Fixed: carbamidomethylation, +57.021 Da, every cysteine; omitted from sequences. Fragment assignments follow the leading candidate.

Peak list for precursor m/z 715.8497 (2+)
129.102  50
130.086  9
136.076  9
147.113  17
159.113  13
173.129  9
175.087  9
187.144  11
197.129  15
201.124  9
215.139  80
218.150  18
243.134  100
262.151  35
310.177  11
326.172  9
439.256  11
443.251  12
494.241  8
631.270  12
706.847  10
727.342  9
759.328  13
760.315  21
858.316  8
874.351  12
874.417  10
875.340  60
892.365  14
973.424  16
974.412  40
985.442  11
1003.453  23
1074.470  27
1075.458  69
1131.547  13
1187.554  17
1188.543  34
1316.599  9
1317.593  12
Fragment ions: no ion series assigned
Possible peptides: no peptide assigned
Neutral mass: 1429.685 Da

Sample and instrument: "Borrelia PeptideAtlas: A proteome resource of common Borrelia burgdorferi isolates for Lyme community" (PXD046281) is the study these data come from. This one is from Borreliella burgdorferi. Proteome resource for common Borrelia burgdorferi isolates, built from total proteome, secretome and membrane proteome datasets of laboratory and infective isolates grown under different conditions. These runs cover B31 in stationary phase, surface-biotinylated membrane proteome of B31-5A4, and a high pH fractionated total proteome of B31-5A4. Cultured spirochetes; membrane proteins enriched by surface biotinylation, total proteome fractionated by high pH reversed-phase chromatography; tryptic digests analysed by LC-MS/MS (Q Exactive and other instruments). Recorded for this sample: run type: fraction series; strain: B31-5A4; extract: total proteome, high pH reversed-phase fractionation; fraction: fraction 6.